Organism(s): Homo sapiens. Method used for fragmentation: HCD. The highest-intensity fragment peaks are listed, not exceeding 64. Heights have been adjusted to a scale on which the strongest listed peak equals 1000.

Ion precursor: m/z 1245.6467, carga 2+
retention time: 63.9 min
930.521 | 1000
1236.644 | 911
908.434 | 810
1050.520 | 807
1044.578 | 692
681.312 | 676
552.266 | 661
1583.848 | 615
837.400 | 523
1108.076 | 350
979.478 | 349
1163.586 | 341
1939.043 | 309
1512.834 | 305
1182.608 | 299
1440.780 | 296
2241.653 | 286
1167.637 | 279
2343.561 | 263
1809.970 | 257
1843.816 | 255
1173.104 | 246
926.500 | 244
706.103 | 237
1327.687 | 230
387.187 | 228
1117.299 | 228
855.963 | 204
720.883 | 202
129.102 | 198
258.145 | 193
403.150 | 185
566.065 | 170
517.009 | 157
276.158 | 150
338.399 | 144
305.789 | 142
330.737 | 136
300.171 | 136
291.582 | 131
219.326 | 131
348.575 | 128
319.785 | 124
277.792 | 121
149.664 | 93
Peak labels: 129.102 = y1-H2O; 258.145 = y2-H2O; 276.158 = y2; 300.171 = internal WL; 387.187 = y3-H2O; 552.266 = y4; 681.312 = y5; 837.400 = y7; 855.963 = b15²⁺; 908.434 = y8; 979.478 = y9; 1050.520 = y10; 1108.076 = b19²⁺; 1163.586 = y11; 1236.644 = precursor-H2O²⁺; 1327.687 = b10; 1440.780 = b11; 1809.970 = b16; 1939.043 = b17
Peptide call: [Acetyl]-RGRMESIRWLLAAAGVEFEEK (prob. 90%)
Monoisotopic mass: 2489.2849 Da
Precursor error: -2.4 ppm
Matched intensity: 53%
Species: Homo sapiens